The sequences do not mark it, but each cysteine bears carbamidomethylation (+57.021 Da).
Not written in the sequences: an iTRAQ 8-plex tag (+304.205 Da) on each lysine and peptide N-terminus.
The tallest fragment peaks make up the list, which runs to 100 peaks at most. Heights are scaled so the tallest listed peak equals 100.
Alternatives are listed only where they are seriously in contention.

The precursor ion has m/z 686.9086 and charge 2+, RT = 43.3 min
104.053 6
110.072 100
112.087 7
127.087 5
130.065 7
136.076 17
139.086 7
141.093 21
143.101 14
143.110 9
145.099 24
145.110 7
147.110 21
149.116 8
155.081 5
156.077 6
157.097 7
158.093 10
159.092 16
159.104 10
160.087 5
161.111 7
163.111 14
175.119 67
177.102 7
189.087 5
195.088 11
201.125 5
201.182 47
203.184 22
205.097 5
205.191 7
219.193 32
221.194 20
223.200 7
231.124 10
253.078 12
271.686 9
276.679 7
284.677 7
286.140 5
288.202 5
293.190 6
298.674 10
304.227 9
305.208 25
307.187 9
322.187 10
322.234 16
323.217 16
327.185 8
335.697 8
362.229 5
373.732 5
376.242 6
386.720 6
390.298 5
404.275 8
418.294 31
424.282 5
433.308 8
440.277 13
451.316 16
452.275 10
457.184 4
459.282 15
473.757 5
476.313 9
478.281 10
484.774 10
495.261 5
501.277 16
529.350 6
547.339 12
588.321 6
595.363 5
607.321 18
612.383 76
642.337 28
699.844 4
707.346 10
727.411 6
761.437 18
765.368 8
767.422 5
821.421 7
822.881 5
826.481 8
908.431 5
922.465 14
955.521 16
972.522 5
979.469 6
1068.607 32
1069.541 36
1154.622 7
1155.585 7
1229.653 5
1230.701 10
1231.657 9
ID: LEVDGPGLLR
Confidence: high
Modified residues: only the fixed ones
Calculated mass: 1371.8029 Da
Mass error: -0.2 ppm
Explained intensity: 21%
Backbone bonds with an ion: 7 of 9
Protein: protein-glutamine gamma-glutamyltransferase (B6CGM1)
Neutral mass: 1371.803 Da
Stretches of unproven order: G5-G7
Identified fragments:
ion	m/z
y(1)	175.12
y(2)	288.20
y(6)	612.38
y(7)	727.41
y(8)	826.48
y(9)	955.52
b(1)	418.29
b(2)	547.34
b(4)	761.44
b(7)	972.52
y(1)-NH3	158.09
y(6)-NH3	595.36
a(1)	390.30
imm R-NH3	112.09

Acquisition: The sample material stems from Penaeus vannamei. Sample details: material: hepatopancreas; treatment: white spot syndrome virus infection; time: 12 h post infection. Proteolytic enzyme: trypsin. Tandem mass spectra were obtained on Q Exactive HF.